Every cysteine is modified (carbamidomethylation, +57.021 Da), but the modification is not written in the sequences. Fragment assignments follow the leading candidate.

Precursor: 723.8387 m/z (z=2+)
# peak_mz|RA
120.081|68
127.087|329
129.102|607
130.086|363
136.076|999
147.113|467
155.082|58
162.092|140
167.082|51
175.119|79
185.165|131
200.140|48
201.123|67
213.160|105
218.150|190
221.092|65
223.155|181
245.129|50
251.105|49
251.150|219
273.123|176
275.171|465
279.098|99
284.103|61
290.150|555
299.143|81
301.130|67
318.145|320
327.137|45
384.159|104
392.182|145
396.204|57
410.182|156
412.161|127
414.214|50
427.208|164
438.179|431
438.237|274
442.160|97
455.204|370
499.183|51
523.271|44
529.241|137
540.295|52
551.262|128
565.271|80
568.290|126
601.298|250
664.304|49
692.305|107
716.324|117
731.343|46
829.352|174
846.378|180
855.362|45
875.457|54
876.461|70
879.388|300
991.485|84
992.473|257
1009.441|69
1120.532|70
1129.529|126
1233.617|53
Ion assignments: 147.113 y1+ +K, 218.150 y2+ +A, 275.171 y3+ +G, 438.237 y4+ +Y, 601.298 y5+ +Y, 716.324 y6+ +D, 879.388 y7+ +Y, 992.473 y8+ +L, 1129.529 y9+ +H, 565.271 y9++, 155.082 b1+ +(+26)-Q, 318.145 b2+ +Y, 455.204 b3+ +H, 568.290 b4+ +L, 846.378 b6+ +YD, 1009.441 b7+ +Y, 129.102 y1-H2O+, 130.086 y1-NH3+, 200.140 y2-H2O+, 201.123 y2-NH3+, 438.179 b3-NH3+, 551.262 b4-NH3+, 829.352 b6-NH3+, 127.087 a1+, 290.150 a2+, 427.208 a3+, 540.295 a4+, 221.092 int(YG), 223.155 int(HL-CO), 251.105 int(YD-CO), 251.150 int(HL), 279.098 int(YD), 301.130 int(YH), 327.137 int(YY), 384.159 int(YYG), 392.182 int(LYD), 414.214 int(YHL), 442.160 int(YDY), 499.183 int(DYYG), 529.241 int(HLYD), 136.076 imm Y
Leading candidate: (+26)-QYHLYDYYGAK
Estimated confidence: strong, 90%
Other contenders: n/a
Matched intensity: 82% | Bond coverage: 10 of 10 | From protein: Pyruvate ferredoxin/flavodoxin oxidoreductase family protein (TDE_0665, Q73PY0) | Position in protein: 259-269 | Organism: Treponema denticola | Order not shown by the fragments: none

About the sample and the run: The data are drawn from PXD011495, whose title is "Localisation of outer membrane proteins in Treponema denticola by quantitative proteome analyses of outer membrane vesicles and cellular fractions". This one is from Treponema denticola ATCC 35405. Sample conditions: strain: ATCC 35405. Proteins were subjected to digestion with trypsin. The spectra come from Q Exactive, and fragmentation was by HCD.